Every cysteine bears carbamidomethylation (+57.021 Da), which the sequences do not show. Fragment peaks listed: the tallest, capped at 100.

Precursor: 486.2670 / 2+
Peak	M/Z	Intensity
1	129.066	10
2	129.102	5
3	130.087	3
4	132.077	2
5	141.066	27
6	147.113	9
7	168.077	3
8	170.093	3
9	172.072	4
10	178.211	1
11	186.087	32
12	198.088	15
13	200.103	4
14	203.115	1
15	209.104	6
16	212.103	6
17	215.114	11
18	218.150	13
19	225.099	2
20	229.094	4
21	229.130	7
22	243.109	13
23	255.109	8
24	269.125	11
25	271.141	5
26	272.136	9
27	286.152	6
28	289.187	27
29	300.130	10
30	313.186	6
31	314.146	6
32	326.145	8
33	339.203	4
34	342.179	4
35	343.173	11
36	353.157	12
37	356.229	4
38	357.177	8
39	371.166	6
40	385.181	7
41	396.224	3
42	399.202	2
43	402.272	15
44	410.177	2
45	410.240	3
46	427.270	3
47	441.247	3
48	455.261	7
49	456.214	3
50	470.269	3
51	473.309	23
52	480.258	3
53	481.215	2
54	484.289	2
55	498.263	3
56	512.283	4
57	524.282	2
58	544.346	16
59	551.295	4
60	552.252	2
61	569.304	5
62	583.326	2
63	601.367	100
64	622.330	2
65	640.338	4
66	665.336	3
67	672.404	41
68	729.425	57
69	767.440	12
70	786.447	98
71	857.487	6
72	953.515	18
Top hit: GGAGGAGAALAAK
Confidence: secure
Theoretical neutral mass: 970.5196 Da
Mass error: -0.2 ppm
Explained intensity: 71%
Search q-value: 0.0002
Protein's organism: Trichoplusia ni
Neutral mass: 970.519 Da
Peak labels: 147.11 = y1, 218.15 = y2, 289.19 = y3, 402.27 = y4, 473.31 = y5, 544.35 = y6, 601.37 = y7, 672.40 = y8, 729.43 = y9, 786.45 = y10, 857.49 = y11, 186.09 = b3, 243.11 = b4, 300.13 = b5, 371.17 = b6, 129.10 = y1-18, 130.09 = y1-17, 168.08 = b3-18, 225.10 = b4-18, 353.16 = b6-18, 410.18 = b7-18, 481.22 = b8-18, 552.25 = b9-18, 665.34 = b10-18, 215.11 = a4, 272.14 = a5, 343.17 = a6, 129.07 = GA internal, 200.10 = AGA internal, 271.14 = AGAA internal, 313.19 = GAAL internal

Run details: Organisms in this study: Spodoptera frugiperda and Trichoplusia ni. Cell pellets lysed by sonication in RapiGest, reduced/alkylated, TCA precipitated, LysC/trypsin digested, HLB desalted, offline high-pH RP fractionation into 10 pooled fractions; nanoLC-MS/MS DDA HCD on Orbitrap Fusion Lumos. Sample details: strain: High Five; material: cells; extract: tryptic peptides, high pH reversed-phase prefractionated; method: MaxQuant Andromeda peak list, HCD FTMS. Cleavage enzyme: trypsin. Fragment m/z values are singly charged equivalents where a charge could be assigned, and as recorded otherwise.